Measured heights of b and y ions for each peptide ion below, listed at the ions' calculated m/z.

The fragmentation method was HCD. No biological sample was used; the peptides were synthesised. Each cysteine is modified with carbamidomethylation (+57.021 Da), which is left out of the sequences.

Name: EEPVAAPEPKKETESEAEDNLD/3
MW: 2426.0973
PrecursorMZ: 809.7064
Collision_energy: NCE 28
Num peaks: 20
134.045 28 y1
247.129 56 y2
259.092 83 b2
361.172 6 y3
455.214 6 b4
526.251 22 b5
597.288 33 b6
768.383 11 b14^2
802.868 17 y14^2
876.420 6 b16^2
911.939 11 b17^2
915.916 39 y16^2
920.436 11 b9
951.434 28 y17^2
976.460 6 b18^2
986.953 56 y18^2
1033.974 33 b19^2
1036.487 17 y19^2
1085.013 94 y20^2
1090.995 100 b20^2

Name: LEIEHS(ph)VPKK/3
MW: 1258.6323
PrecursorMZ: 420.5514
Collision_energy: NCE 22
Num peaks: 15
147.113 10 y1
243.134 54 b2
275.208 1 y2
311.663 2 b5^2
356.218 2 b3
372.261 14 y3
395.163 1 b6^2
452.718 7 y7^2
471.329 3 y4
509.260 100 y8^2
573.781 51 y9^2
622.320 1 b5
638.327 3 y5
775.386 3 y6
904.429 1 y7

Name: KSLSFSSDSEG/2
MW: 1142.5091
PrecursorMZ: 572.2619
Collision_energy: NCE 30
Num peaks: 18
205.082 25 y2
216.134 8 b2
292.114 20 y3
325.679 3 b6^2
329.218 27 b3
407.141 2 y4
416.250 22 b4
426.709 5 b8^2
470.225 20 b9^2
494.173 3 y5
534.746 7 b10^2
563.319 53 b5
581.205 7 y6
650.351 33 b6
737.383 26 b7
852.410 100 b8
939.442 86 b9
1068.484 3 b10

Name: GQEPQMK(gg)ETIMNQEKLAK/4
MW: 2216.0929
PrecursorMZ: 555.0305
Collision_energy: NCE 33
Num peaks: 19
147.113 38 y1
186.087 100 b2
218.150 21 y2
315.130 14 b3
331.234 12 y3
415.740 14 y7^2
459.329 22 y4
481.260 48 y8^2
537.802 22 y9^2
588.326 23 y10^2
634.997 30 y15^3
652.848 30 y11^2
671.282 10 b6
716.430 21 y6
773.917 17 y12^2
830.473 73 y7
961.514 65 y8
1074.598 8 y9
1175.645 9 y10

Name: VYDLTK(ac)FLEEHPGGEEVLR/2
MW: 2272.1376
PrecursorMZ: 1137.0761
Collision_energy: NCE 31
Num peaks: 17
175.119 10 y1
263.139 4 b2
288.203 5 y2
378.166 30 b3
387.271 4 y3
491.250 4 b4
516.314 5 y4
759.400 5 y7
762.403 4 b6
856.452 100 y8
909.472 4 b7
948.497 11 y16^2
993.511 45 y9
1122.554 27 y10
1251.596 32 y11
1364.680 35 y12
1511.749 25 y13

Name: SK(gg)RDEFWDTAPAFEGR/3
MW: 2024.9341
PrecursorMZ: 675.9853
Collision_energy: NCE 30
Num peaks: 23
175.119 2 y1
232.140 4 y2
338.674 26 y6^2
361.183 2 y3
374.193 2 y7^2
439.212 2 b6^2
508.251 8 y4
532.251 6 b7^2
579.289 9 y5
589.765 10 b8^2
601.305 1 b4
640.289 7 b9^2
675.807 8 b10^2
676.341 100 y6
730.348 5 b5
747.378 9 y7
848.426 8 y8
877.416 9 b6
963.453 8 y9
1063.496 3 b7
1149.532 1 y10
1178.522 3 b8
1350.607 3 b10

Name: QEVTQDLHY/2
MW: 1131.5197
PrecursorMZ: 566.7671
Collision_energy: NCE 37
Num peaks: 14
182.081 6 y1
258.108 18 b2
319.140 100 y2
357.177 8 b3
388.682 2 y6^2
432.224 22 y3
458.225 7 b4
476.230 6 b8^2
547.251 17 y4
675.310 9 y5
701.310 1 b6
776.357 30 y6
875.426 10 y7
1004.468 2 y8

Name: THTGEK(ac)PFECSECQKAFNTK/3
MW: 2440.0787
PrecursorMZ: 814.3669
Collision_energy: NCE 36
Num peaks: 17
147.113 22 y1
239.114 100 b2
248.160 21 y2
340.162 21 b3
348.669 8 b6^2
362.203 10 y3
509.272 23 y4
526.226 17 b5
580.309 20 y5
696.331 52 b6
708.404 15 y6
873.385 8 y14^2
940.452 6 b8
996.493 7 y8
1069.495 7 b9
1212.568 13 y10
1372.598 6 y11

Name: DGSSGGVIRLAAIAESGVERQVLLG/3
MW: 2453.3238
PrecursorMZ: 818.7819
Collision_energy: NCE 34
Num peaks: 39
173.056 7 b2
189.123 60 y2
260.088 7 b3
302.207 10 y3
347.120 2 b4
404.141 2 b5
415.212 8 b9^2
461.163 1 b6
471.754 8 b10^2
507.272 18 b11^2
542.791 40 b12^2
560.231 5 b7
599.333 18 b13^2
629.344 2 y12^2
634.852 12 b14^2
699.373 6 b15^2
742.889 4 b16^2
814.478 11 y7
829.416 6 b9
885.455 6 b19^2
913.547 6 y8
942.500 4 b10
948.057 4 y18^2
963.506 17 b20^2
970.568 17 y9
1013.537 19 b11
1026.102 2 y20^2
1027.535 53 b21^2
1054.613 5 y21^2
1057.600 14 y10
1077.069 94 b22^2
1084.575 33 b12
1098.129 2 y22^2
1133.611 100 b23^2
1186.643 8 y11
1197.659 12 b13
1257.680 7 y12
1268.696 5 b14
1397.738 2 b15

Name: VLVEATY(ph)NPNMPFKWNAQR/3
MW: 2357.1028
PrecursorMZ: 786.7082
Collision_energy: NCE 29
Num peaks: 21
175.119 8 y1
213.160 90 b2
312.228 14 b3
374.215 4 y3
441.271 8 b4
488.258 10 y4
523.780 3 y8^2
589.300 3 y9^2
674.337 14 y5
694.848 30 y11^2
751.870 20 y12^2
802.432 6 y6
873.385 34 y13^2
923.908 62 y14^2
959.427 100 y15^2
1023.948 78 y16^2
1046.553 31 y8
1073.482 84 y17^2
1130.024 4 y18^2
1177.594 7 y9
1388.689 14 y11